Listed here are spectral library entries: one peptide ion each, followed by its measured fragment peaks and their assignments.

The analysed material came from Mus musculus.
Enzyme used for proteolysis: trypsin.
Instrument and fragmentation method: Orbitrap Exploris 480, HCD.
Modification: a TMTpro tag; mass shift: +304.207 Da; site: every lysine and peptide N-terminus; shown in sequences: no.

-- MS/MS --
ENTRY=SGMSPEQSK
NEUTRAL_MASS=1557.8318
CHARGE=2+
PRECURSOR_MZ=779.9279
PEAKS
123.363 (Intensität 12)
179.171 (Intensität 21)
194.566 (Intensität 14)
198.810 (Intensität 12)
213.342 (Intensität 15)
226.334 (Intensität 12)
230.172 (Intensität 23)
233.181 (Intensität 29)
305.216 (Intensität 50) intact tag
349.782 (Intensität 13)
388.290 (Intensität 17)
392.248 (Intensität 17) b1
429.300 (Intensität 12)
445.059 (Intensität 15)
449.270 (Intensität 21) b2
451.322 (Intensität 54) y1
453.323 (Intensität 15)
538.355 (Intensität 31) y2
552.317 (Intensität 21) a3
580.311 (Intensität 53) b3
639.350 (Intensität 18) a4
645.190 (Intensität 12)
649.389 (Intensität 13) y3-NH3
666.413 (Intensität 24) y3
667.344 (Intensität 52) b4
671.745 (Intensität 13)
713.318 (Intensität 18)
785.373 (Intensität 13)
853.017 (Intensität 13)
892.510 (Intensität 82) y5
893.442 (Intensität 31) b6
956.174 (Intensität 13)
979.543 (Intensität 26) y6
1001.112 (Intensität 14)
1008.971 (Intensität 14)
1021.500 (Intensität 21) b7
1144.386 (Intensität 13)
1275.766 (Intensität 12)
1326.682 (Intensität 18)
1329.691 (Intensität 14)
1380.704 (Intensität 17)
1386.713 (Intensität 16)
1397.713 (Intensität 91)
1398.712 (Intensität 100)
1402.719 (Intensität 26)
1404.733 (Intensität 21)
Confidence: confident, 99%

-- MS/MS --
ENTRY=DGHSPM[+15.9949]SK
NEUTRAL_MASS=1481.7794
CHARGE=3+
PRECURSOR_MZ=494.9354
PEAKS
120.082 (Intensität 7)
150.067 (Intensität 10)
153.103 (Intensität 14)
161.003 (Intensität 17)
175.120 (Intensität 14)
176.058 (Intensität 7)
179.216 (Intensität 7)
181.098 (Intensität 8)
195.089 (Intensität 8)
225.099 (Intensität 27)
230.172 (Intensität 10)
245.097 (Intensität 18)
247.661 (Intensität 7)
274.692 (Intensität 8)
293.296 (Intensität 7)
293.668 (Intensität 47)
305.216 (Intensität 18) intact tag
307.666 (Intensität 37) b3(2+)
314.118 (Intensität 8)
337.185 (Intensität 12)
338.920 (Intensität 9)
342.179 (Intensität 9) b4-H2O(2+)
351.182 (Intensität 26) b4(2+)
359.727 (Intensität 23) y4-CH4SO(2+)
387.750 (Intensität 7)
391.726 (Intensität 15) y4(2+)
392.248 (Intensität 7) a1
406.733 (Intensität 11)
414.904 (Intensität 12)
416.883 (Intensität 13)
416.899 (Intensität 100)
416.935 (Intensität 33)
420.244 (Intensität 18) b1
434.865 (Intensität 13)
434.910 (Intensität 8)
443.910 (Intensität 7)
451.322 (Intensität 42) y1
476.901 (Intensität 23)
477.265 (Intensität 52) b2
483.924 (Intensität 8)
504.916 (Intensität 7)
512.849 (Intensität 7)
512.887 (Intensität 8)
538.276 (Intensität 7)
538.355 (Intensität 69) y2
579.381 (Intensität 13)
586.331 (Intensität 30) a3
614.326 (Intensität 34) b3
621.392 (Intensität 36) y3-CH4SO
671.344 (Intensität 7)
673.362 (Intensität 20) a4
683.346 (Intensität 7) b4-H2O
685.391 (Intensität 13) y3
701.357 (Intensität 24) b4
706.691 (Intensität 7)
718.445 (Intensität 48) y4-CH4SO
782.442 (Intensität 7) y4
783.446 (Intensität 10)
819.101 (Intensität 7)
1078.525 (Intensität 7)
1190.393 (Intensität 7)
1365.767 (Intensität 7)
1455.944 (Intensität 7)
1478.871 (Intensität 8)
Confidence: confident, 99%

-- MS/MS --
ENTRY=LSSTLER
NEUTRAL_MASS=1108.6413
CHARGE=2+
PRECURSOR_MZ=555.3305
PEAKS
120.081 (Intensität 5)
123.117 (Intensität 8)
140.144 (Intensität 22)
155.082 (Intensität 5)
158.093 (Intensität 9) y1-NH3
175.120 (Intensität 67) y1
216.124 (Intensität 53)
229.156 (Intensität 17)
230.172 (Intensität 11)
232.178 (Intensität 4)
233.181 (Intensität 7)
242.140 (Intensität 4)
266.126 (Intensität 4)
269.125 (Intensität 5)
287.137 (Intensität 5) y2-NH3
305.215 (Intensität 12) intact tag
341.245 (Intensität 10)
342.214 (Intensität 7)
350.727 (Intensität 12)
381.553 (Intensität 18)
390.305 (Intensität 4) a1
390.885 (Intensität 8)
392.246 (Intensität 5)
406.243 (Intensität 14)
418.301 (Intensität 9) b1
423.324 (Intensität 6)
436.257 (Intensität 4)
451.322 (Intensität 10)
523.323 (Intensität 4)
546.359 (Intensität 18)
592.367 (Intensität 5) b3
605.328 (Intensität 4) y5
675.404 (Intensität 7) b4-H2O
678.403 (Intensität 4)
683.418 (Intensität 10)
689.401 (Intensität 6)
692.361 (Intensität 7) y6
693.413 (Intensität 14) b4
805.444 (Intensität 4)
806.501 (Intensität 8) b5
890.520 (Intensität 4)
891.517 (Intensität 4)
930.499 (Intensität 5)
931.424 (Intensität 5)
931.497 (Intensität 12)
935.547 (Intensität 5) b6
947.448 (Intensität 5)
947.520 (Intensität 19)
948.446 (Intensität 18)
948.518 (Intensität 71)
948.580 (Intensität 5)
949.446 (Intensität 24)
949.517 (Intensität 100)
949.573 (Intensität 18)
950.570 (Intensität 20)
952.578 (Intensität 12)
954.464 (Intensität 4)
954.534 (Intensität 11)
954.588 (Intensität 6)
955.462 (Intensität 7)
955.534 (Intensität 12)
955.591 (Intensität 8)
976.513 (Intensität 4)
978.515 (Intensität 6)
Confidence: confident, 98%

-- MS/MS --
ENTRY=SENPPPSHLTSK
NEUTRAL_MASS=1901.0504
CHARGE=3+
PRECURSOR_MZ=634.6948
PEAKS
175.119 (Intensität 11)
223.156 (Intensität 9) internal-HL-CO
226.083 (Intensität 7)
230.171 (Intensität 26)
232.178 (Intensität 14)
233.181 (Intensität 17)
233.188 (Intensität 7)
248.195 (Intensität 7)
251.151 (Intensität 14) internal-HL
305.215 (Intensität 31) intact tag
318.207 (Intensität 7)
322.242 (Intensität 8)
366.698 (Intensität 17)
373.200 (Intensität 7)
388.289 (Intensität 7)
391.211 (Intensität 8)
392.248 (Intensität 21) b1
415.224 (Intensität 7)
445.278 (Intensität 7) y5(2+)
451.322 (Intensität 75) y1
488.264 (Intensität 14)
489.337 (Intensität 7)
494.890 (Intensität 7)
498.247 (Intensität 9)
521.291 (Intensität 45) b2
522.359 (Intensität 12)
537.320 (Intensität 9) y7(2+)
538.355 (Intensität 45) y2
561.800 (Intensität 30)
564.406 (Intensität 13)
566.791 (Intensität 19) b8-H2O(2+)
574.829 (Intensität 12)
575.796 (Intensität 10) b8(2+)
578.334 (Intensität 8)
584.864 (Intensität 15)
585.847 (Intensität 37) y8(2+)
604.847 (Intensität 12)
607.340 (Intensität 18) a3
625.857 (Intensität 14) y9-NH3(2+)
639.403 (Intensität 100) y3
706.372 (Intensität 15)
732.388 (Intensität 20) b4
750.472 (Intensität 11)
752.487 (Intensität 46) y4
819.457 (Intensität 7)
871.970 (Intensität 12)
889.549 (Intensität 11) y5
996.507 (Intensität 7) b7-NH3
1009.553 (Intensität 8)
1013.527 (Intensität 13) b7
1014.533 (Intensität 16) b7 isotope
1040.604 (Intensität 7)
1073.627 (Intensität 28) y7
1106.596 (Intensität 10)
1107.645 (Intensität 10)
1108.636 (Intensität 36)
1111.642 (Intensität 14)
1113.646 (Intensität 11)
1115.655 (Intensität 16)
1170.688 (Intensität 11) y8
1171.688 (Intensität 13) y8 isotope
1188.744 (Intensität 9)
1229.769 (Intensität 8)
1230.772 (Intensität 22)
Confidence: confident, 99%